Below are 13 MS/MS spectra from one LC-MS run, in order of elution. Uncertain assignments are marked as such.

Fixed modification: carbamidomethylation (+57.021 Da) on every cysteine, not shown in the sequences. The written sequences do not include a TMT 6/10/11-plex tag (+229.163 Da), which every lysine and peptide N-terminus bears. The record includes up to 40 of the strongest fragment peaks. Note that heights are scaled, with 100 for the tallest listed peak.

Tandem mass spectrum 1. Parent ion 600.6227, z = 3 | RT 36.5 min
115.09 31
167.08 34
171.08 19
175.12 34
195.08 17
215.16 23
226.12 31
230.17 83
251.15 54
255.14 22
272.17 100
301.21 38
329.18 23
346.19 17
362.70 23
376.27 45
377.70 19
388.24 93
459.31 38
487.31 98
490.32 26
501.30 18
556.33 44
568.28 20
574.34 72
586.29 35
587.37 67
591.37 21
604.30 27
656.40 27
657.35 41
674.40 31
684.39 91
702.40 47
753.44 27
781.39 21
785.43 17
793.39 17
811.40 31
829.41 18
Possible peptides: {"ASVSQTS[Phospho]PQSASSPR via the M+1 peak": "80%", "ASVSQTSPQSASS[Phospho]PR via the M+1 peak": "10%"}
Positional isomers that this scan does not fully resolve.
Ion assignments (first sequence): 175.12: y1 | 226.12: internal-PQ | 230.17: whole tag | 255.14: y2-NH3 | 272.17: y2 | 301.21: b1 | 388.24: b2 | 459.31: a3 | 487.31: b3 | 556.33: b4-H2O | 574.34: b4 | 586.29: y6-H2O | 604.30: y6 | 674.40: a5 | 684.39: b5-H2O | 702.40: b5 | 785.43: b6-H2O | 811.40: y8-H2O | 829.41: y8

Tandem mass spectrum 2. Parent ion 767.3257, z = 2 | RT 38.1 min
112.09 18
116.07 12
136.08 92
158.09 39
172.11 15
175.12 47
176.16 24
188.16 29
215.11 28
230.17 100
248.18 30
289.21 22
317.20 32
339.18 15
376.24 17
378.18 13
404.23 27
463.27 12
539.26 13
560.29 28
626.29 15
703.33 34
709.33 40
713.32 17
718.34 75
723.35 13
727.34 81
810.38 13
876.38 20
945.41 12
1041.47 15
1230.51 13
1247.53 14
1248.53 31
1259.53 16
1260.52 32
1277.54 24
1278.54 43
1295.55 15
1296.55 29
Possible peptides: {"SSSS[Phospho]YSSSGYGR": "90%", "SSS[Phospho]SYSSSGYGR": "5%"}
Positional isomers that this scan does not fully resolve.
Ion assignments (first sequence): 112.09: R-NH3 immonium | 136.08: Y immonium | 158.09: y1-NH3 | 175.12: y1 | 215.11: y2-NH3 | 230.17: whole tag | 289.21: a1 | 317.20: b1 | 376.24: a2 | 378.18: y3-NH3 | 404.23: b2 | 463.27: a3 | 539.26: y5 | 560.29: b4-H3PO4 | 626.29: y6 | 713.32: y7 | 718.34: precursor-H3PO4 2+ | 723.35: b5-H3PO4 | 810.38: b6-H3PO4 | 876.38: y8 | 945.41: y9-H3PO4 | 1041.47: b9-H3PO4

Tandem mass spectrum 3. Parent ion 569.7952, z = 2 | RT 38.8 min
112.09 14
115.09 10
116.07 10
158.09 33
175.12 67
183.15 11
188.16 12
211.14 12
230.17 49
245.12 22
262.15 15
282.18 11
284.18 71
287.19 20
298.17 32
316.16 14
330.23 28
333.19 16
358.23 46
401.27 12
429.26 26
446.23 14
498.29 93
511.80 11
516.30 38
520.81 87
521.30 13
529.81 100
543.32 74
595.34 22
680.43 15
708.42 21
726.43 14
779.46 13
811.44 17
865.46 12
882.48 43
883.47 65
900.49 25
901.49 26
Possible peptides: {"GAAS[Phospho]PLASR": "99%"}
Ion assignments: 112.09: R-NH3 immonium | 158.09: y1-NH3 | 175.12: y1 | 183.15: internal-PL-CO | 211.14: internal-PL | 230.17: whole tag | 245.12: y2-NH3 | 262.15: y2 | 282.18: internal-PLA | 287.19: b1 | 316.16: y3-NH3 | 330.23: a2 | 333.19: y3 | 358.23: b2 | 401.27: a3 | 429.26: b3 | 498.29: b4-H3PO4 | 520.81: precursor-H3PO4 2+ | 543.32: y5 | 595.34: b5-H3PO4 | 708.42: b6-H3PO4 | 779.46: b7-H3PO4

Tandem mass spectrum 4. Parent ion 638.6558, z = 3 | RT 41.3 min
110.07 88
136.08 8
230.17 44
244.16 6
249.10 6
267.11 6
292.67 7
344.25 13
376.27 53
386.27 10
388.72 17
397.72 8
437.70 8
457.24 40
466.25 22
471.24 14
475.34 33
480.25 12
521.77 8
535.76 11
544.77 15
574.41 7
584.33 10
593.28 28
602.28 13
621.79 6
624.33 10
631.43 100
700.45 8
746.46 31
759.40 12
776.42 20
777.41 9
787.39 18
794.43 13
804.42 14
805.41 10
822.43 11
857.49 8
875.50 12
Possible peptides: {"RESGY[Phospho]HEN[Deamidated]GVVK": "35%", "RES[Phospho]GYHENGVVK via the M+1 peak": "30%"}
Ion assignments (first sequence): 110.07: H immonium | 136.08: Y immonium | 230.17: whole tag | 249.10: internal-HE-H2O | 267.11: internal-HE | 292.67: b3-H2O 2+ | 376.27: y1 | 386.27: b1 | 475.34: y2 | 574.41: y3 | 584.33: b3-H2O | 631.43: y4 | 746.46: y5 | 857.49: y6-H2O | 875.50: y6

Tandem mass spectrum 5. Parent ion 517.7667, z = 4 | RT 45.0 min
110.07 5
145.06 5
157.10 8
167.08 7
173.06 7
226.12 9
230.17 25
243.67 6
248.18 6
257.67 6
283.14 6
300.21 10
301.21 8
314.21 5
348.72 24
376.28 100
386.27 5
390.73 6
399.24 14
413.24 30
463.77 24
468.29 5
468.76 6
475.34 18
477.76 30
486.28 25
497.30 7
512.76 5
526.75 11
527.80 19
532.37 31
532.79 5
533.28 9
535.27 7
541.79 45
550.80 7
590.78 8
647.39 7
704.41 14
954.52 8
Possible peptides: {"RQLS[Phospho]EEQPSGNGVK via the M+1 peak": "85%"}
Ion assignments: 145.06: internal-SG | 157.10: internal-GV | 226.12: internal-QP | 230.17: whole tag | 257.67: b2 2+ | 314.21: b3 2+ | 348.72: b4-H3PO4 2+ | 376.28: y1 | 386.27: b1 | 413.24: b5-H3PO4 2+ | 475.34: y2 | 477.76: b6-H3PO4 2+ | 497.30: b2-NH3 | 526.75: b6 2+ | 532.37: y3 | 541.79: b7-H3PO4 2+ | 590.78: b7 2+ | 954.52: b6-H3PO4

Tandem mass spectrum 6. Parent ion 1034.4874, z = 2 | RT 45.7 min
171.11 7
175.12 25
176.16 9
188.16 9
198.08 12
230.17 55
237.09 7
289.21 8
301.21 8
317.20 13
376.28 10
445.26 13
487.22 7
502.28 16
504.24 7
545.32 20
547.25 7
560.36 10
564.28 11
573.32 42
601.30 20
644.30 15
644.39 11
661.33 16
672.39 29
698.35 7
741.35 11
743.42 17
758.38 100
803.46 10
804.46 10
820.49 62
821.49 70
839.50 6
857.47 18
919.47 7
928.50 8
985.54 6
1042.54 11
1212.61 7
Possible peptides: {"SQGAVANANST[Phospho]PPPYER": "80%", "SQGAVANANS[Phospho]TPPPYER": "20%"}
Positional isomers that this scan does not fully resolve.
Ion assignments (first sequence): 171.11: internal-AV | 175.12: y1 | 230.17: whole tag | 289.21: a1 | 317.20: b1 | 445.26: b2 | 487.22: internal-PPYE | 502.28: b3 | 545.32: a4 | 547.25: y4-NH3 | 564.28: y4 | 573.32: b4 | 644.30: y5-NH3 | 644.39: a5 | 661.33: y5 | 672.39: b5 | 741.35: y6-NH3 | 743.42: b6 | 758.38: y6 | 857.47: b7 | 928.50: b8 | 1042.54: b9 | 1212.61: b11-H3PO4

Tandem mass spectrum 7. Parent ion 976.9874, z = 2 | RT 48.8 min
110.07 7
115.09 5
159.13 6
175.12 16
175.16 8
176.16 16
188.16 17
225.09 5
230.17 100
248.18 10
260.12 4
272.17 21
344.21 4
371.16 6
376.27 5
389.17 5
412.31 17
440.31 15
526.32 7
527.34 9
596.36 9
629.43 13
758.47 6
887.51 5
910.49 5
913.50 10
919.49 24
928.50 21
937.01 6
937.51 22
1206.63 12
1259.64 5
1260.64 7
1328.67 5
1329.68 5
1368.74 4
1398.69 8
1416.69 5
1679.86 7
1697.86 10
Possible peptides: {"PLSS[Phospho]GGEEEEKPR": "99%"}
Ion assignments: 175.12: y1 | 230.17: whole tag | 272.17: y2 | 412.31: a2 | 440.31: b2 | 527.34: b3 | 596.36: b4-H3PO4 | 629.43: y3 | 758.47: y4 | 887.51: y5 | 1259.64: y9 | 1260.64: y9 13C | 1328.67: y10-H3PO4 | 1329.68: y10-H3PO4 13C

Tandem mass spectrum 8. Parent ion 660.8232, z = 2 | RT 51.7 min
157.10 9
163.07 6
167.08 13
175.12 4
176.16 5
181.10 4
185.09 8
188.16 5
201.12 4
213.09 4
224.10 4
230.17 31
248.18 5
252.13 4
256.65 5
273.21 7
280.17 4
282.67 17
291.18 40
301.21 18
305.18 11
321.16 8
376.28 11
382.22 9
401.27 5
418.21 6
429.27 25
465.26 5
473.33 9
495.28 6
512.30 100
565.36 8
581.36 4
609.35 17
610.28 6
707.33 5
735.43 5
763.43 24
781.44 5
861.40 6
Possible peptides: {"AQT[Phospho]PPGPSLSG": "99%"}
Ion assignments: 157.10: internal-PS-CO | 163.07: y2 | 167.08: internal-PS-H2O | 185.09: internal-PS | 201.12: internal-SL | 230.17: whole tag | 252.13: internal-PPG | 273.21: a1 | 301.21: b1 | 401.27: a2 | 429.27: b2 | 512.30: b3-H3PO4 | 609.35: b4-H3PO4 | 610.28: b3 | 707.33: b4 | 763.43: b6-H3PO4 | 861.40: b6

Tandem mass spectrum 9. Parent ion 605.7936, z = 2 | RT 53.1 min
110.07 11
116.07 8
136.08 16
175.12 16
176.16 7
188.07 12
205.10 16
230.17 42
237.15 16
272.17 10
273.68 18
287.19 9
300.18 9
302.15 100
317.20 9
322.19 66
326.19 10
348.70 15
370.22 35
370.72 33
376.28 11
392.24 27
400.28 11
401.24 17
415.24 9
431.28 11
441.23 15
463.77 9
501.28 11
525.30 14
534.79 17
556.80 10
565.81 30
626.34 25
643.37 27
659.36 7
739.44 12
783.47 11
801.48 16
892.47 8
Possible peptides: {"SRTS[Phospho]PAPW": "90%", "SRT[Phospho]SPAPW": "5%"}
Positional isomers that this scan does not fully resolve.
Ion assignments (first sequence): 205.10: y1 | 230.17: whole tag | 302.15: y2 | 317.20: b1 | 322.19: b4-H3PO4 2+ | 370.72: b5-H3PO4 2+ | 556.80: precursor-H3PO4 2+ | 643.37: b4-H3PO4

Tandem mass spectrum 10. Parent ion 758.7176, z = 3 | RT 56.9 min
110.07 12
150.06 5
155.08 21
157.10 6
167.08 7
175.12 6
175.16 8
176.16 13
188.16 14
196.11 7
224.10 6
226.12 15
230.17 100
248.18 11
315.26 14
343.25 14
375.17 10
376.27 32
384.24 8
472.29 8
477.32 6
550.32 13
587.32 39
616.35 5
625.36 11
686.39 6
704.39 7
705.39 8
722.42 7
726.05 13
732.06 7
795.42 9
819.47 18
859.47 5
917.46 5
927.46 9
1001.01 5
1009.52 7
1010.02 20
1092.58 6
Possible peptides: {"IEDVGS[Phospho]DEEEEKK": "99%"}
Ion assignments: 230.17: whole tag | 315.26: a1 | 343.25: b1 | 376.27: y1 | 472.29: b2 | 587.32: b3 | 616.35: y6-H2O 2+ | 625.36: y6 2+ | 686.39: b4 | 726.05: precursor-H3PO4 3+ | 795.42: y10-H3PO4 2+ | 917.46: y12-H3PO4 2+ | 927.46: b7-H3PO4

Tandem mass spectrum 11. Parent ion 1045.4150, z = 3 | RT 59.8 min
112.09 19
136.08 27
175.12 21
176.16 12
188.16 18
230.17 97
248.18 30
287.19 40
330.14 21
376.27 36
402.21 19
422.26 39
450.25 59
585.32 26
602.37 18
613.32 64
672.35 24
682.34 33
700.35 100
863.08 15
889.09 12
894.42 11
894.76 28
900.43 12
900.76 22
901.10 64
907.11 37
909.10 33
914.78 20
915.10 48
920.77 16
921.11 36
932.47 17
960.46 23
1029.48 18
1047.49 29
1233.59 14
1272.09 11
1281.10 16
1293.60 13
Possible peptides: {"GYYSPYSVSGS[Phospho]GS[Phospho]TAGS[Phospho]RTGSRTGS[Phospho]R": "15%", "GYYSPYSVSGS[Phospho]GST[Phospho]AGS[Phospho]RTGSRTGS[Phospho]R": "10%", "GYYSPYSVSGS[Phospho]GS[Phospho]T[Phospho]AGSRTGSRTGS[Phospho]R": "10%", "GYYSPYSVSGS[Phospho]GS[Phospho]TAGS[Phospho]RTGSRT[Phospho]GSR": "10%"}
Positional isomers that this scan does not fully resolve.
Ion assignments (first sequence): 112.09: R-NH3 immonium | 136.08: Y immonium | 175.12: y1 | 230.17: whole tag | 287.19: b1 | 402.21: y4-H3PO4 | 422.26: a2 | 450.25: b2 | 585.32: a3 | 613.32: b3 | 672.35: a4 | 682.34: b4-H2O | 700.35: b4 | 932.47: a6 | 960.46: b6 | 1029.48: b7-H2O | 1047.49: b7 | 1233.59: b9

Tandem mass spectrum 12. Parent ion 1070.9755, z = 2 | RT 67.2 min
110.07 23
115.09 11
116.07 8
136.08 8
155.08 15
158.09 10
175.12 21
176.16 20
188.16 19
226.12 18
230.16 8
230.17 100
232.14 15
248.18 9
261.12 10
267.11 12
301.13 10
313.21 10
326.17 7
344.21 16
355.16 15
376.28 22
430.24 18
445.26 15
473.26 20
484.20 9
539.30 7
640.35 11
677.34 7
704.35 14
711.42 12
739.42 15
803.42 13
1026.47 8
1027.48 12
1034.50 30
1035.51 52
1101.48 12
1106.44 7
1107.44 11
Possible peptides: {"NEGFY[Phospho]ADPYLYHEGR via the M+1 peak": "80%"}
Ion assignments: 110.07: H immonium | 136.08: Y immonium | 158.09: y1-NH3 | 175.12: y1 | 230.17: whole tag | 232.14: y2 | 344.21: b1 | 445.26: a2 | 473.26: b2 | 677.34: b4 | 1034.50: y8 | 1035.51: y8 13C | 1106.44: b7 | 1107.44: b7 13C

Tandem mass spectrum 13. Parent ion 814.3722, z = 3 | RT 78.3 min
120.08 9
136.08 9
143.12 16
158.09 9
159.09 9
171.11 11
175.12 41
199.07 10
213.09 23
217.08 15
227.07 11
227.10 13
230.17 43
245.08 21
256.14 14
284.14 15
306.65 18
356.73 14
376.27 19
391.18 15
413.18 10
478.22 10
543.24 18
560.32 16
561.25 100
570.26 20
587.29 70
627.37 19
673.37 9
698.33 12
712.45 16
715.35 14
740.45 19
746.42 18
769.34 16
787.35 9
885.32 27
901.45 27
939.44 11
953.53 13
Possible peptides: {"CST[Phospho]PELGLDEQSVQPWER via the M+1 peak": "40%", "CS[Phospho]TPELGLDEQSVQPWER via the M+1 peak": "10%", "CSTPELGLDEQS[Phospho]VQPWER via the M+1 peak": "5%"}
Positional isomers that this scan does not fully resolve.
Ion assignments (first sequence): 158.09: y1-NH3 | 159.09: W immonium | 175.12: y1 | 230.17: whole tag | 413.18: internal-PWE | 570.26: y4-NH3 | 587.29: y4 | 698.33: y5-NH3 | 715.35: y5 | 901.45: y7

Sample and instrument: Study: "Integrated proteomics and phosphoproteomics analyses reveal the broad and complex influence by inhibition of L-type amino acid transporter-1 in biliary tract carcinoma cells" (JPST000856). Sample organism: Homo sapiens. Recorded for this sample: strain: KKU-213; material: biliary tract cancer cells; extract: IMAC phosphopeptide enrichment. Peptides were generated by digestion with trypsin. The spectra were recorded on Q Exactive.